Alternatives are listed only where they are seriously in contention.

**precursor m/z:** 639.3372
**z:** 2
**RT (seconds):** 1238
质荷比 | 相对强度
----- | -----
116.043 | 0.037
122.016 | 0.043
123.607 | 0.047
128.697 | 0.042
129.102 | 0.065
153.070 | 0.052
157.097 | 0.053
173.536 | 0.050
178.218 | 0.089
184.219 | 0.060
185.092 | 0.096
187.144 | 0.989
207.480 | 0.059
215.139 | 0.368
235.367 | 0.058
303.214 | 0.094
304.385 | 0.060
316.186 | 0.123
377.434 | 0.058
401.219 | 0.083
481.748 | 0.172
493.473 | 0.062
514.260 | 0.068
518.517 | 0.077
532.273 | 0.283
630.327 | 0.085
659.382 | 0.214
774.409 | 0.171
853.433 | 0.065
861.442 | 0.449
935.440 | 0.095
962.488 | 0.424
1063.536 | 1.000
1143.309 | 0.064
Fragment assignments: y2 (303.214); y5 (659.382); y6 (774.409); y7 (861.442); y8 (962.488); y8++ (481.748); y9 (1063.536); y9++ (532.273); b2 (215.139); b3 (316.186); y1-H2O (129.102); a2 (187.144); prec-H2O++ (630.327)
Sequences that fit:
1) TLTTSDEQVRK [99%]
Modified residues: none; Molecular formula: C52H92N16O21; Calculated monoisotopic mass: 1276.6623 Da; Error: -1.9 ppm; Cleavages seen: 6 of 10; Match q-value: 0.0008; Observed mass: 1276.660 Da; Cleavage: one end was not made by the enzyme; Order taken from the database: T1-L2, E7-V9, R10-K11

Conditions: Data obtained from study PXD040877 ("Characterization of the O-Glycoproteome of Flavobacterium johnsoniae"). Species: Flavobacterium johnsoniae UW101. Conditions of this sample: strain: UW101; extract: SDS-PAGE gel bands, trypsin digest. Cleavage enzyme: trypsin. Data acquired on Orbitrap Fusion Lumos.